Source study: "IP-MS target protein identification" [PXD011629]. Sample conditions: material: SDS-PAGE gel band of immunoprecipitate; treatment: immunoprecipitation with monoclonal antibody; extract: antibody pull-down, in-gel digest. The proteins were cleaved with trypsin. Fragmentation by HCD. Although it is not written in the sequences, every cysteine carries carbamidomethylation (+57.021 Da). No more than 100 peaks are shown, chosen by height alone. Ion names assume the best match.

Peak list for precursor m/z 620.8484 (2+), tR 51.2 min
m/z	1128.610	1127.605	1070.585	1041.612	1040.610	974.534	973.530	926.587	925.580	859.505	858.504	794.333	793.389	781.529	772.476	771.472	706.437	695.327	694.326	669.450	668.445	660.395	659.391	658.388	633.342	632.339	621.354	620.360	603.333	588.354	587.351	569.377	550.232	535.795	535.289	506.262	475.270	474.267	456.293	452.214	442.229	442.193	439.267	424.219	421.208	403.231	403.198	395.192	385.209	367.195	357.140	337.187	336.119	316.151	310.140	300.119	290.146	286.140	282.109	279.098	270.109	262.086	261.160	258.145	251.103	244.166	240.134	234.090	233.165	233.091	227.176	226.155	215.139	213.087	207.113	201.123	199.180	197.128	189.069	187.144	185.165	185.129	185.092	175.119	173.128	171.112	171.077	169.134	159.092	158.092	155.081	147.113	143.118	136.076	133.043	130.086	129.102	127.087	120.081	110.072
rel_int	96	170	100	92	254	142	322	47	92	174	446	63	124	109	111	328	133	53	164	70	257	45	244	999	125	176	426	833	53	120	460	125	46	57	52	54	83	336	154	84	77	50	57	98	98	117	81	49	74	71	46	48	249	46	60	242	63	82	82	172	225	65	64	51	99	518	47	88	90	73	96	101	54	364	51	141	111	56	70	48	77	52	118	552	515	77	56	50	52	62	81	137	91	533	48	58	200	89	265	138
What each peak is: 658.388 = y6, 175.119 = y1, 587.351 = y5, 858.504 = y8, 474.267 = y4, 771.472 = y7, 973.530 = y9, 659.391 = y6+i, 300.119 = int. PDS, 270.109 = int. GPD, 859.505 = y8+i, 1127.605 = y11, 974.534 = y9+i, 588.354 = y5+i, 403.231 = y3, 772.476 = y7+i, 1070.585 = y10, 1128.610 = y11+i, 143.118 = a2, 452.214 = b5-H2O, 475.270 = y4+i, 282.109 = int. PDS-H2O, 171.112 = b2, 290.146 = y2, 158.092 = y1-NH3, 535.795 = y10^2, 316.151 = int. DSL, 357.140 = int. GPDS, 660.395 = y6+2i
Best candidate: LGPDSLALALDR
Confidence: 0.99
PTMs: none; Theoretical neutral mass: 1239.6823 Da; Matched intensity: 39%; Source protein: Tubulin polyglutamylase complex subunit 1 (TPGS1, Q6ZTW0); Protein's organism: Homo sapiens; Precursor neutral mass: 1239.682 Da; Residues whose order the peaks leave open: none